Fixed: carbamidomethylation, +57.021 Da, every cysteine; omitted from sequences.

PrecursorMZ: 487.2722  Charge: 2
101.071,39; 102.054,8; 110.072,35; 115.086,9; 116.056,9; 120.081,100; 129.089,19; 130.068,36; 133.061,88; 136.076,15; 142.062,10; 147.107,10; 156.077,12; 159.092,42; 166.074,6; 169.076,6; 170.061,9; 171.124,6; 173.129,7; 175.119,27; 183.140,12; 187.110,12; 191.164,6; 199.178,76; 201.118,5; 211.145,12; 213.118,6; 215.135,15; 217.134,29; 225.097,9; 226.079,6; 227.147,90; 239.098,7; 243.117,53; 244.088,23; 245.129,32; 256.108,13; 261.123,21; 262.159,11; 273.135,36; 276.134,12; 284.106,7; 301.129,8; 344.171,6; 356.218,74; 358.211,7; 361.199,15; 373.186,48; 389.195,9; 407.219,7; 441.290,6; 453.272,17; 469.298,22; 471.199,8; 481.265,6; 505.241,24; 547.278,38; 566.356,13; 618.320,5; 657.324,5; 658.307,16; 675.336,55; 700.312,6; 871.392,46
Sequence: IIELPFQN (0.95)
Molecular formula: C46H72N10O13
Theoretical neutral mass: 972.5280 Da
Precursor mass error: +1.9 ppm
Share of listed intensity explained: 38%
Cleavages seen: 5 of 7
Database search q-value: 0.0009
Termini: one end was not made by the enzyme
Labelled peaks: 101.071 (imm. Q) | 102.054 (imm. E) | 120.081 (imm. F) | 133.061 (y1) | 199.178 (a2) | 261.123 (y2) | 356.218 (b3) | 358.211 (internal LPF) | 373.186 (internal PFQ) | 453.272 (internal IELP) | 469.298 (b4) | 505.241 (y4) | 566.356 (b5) | 618.320 (y5)

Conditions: Origin (species): Homo sapiens. Sample conditions: material: saliva. Digested with trypsin. Spectra from Q Exactive.